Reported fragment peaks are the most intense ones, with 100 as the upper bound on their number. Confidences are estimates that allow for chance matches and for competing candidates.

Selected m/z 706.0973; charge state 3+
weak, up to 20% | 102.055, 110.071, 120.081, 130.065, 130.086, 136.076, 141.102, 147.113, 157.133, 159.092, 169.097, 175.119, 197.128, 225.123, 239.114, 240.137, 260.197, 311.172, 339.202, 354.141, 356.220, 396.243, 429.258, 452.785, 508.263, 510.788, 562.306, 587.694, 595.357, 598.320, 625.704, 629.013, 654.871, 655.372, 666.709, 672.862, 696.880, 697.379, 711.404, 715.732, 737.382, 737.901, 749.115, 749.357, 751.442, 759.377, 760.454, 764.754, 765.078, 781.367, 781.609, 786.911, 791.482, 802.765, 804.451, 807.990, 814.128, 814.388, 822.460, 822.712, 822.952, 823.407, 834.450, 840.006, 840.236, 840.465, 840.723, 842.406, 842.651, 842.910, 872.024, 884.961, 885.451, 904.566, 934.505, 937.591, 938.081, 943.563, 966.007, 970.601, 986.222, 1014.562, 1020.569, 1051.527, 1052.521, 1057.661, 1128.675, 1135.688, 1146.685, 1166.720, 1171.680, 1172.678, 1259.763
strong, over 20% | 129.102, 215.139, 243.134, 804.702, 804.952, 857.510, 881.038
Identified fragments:
- 102.055: a(1)
- 129.102: y(1)-H2O
- 130.086: y(1)-NH3
- 147.113: y(1)
- 215.139: a(2)
- 225.123: b(2)-H2O
- 243.134: b(2)
- 260.197: y(2)
- 356.220: b(3)
- 429.258: y(8)++
- 587.694: y(16)+++
- 595.357: int(PVERI)
- 598.320: int(PSGKLD)
- 760.454: y(7)
- 857.510: y(8)
- 872.024: y(16)-H2O++
- 881.038: y(16)++
- 937.591: y(17)++
- 970.601: y(9)
- 1128.675: b(10)-H2O
- 1146.685: b(10)
- 1166.720: y(11)
- 1259.763: b(11)
Suggested sequence: EIIPVERIPVLPSGKLDIK [strong]
Calculated monoisotopic mass: 2115.2667 Da
Explained intensity: 37%
Taxon: Akkermansia muciniphila
Order not shown by the fragments: E1-I2, P4-I8, P9-V10, S13-D17

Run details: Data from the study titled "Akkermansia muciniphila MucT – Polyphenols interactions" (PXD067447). This sample is of Akkermansia muciniphila ATCC BAA-835 origin. The sample: strain: MucT (ATCC BAA-835); material: cells; medium: basal medium; treatment: vehicle control; time: 21 h. Cleaved with trypsin. Mass spectrometer Orbitrap Exploris 480, fragmentation HCD.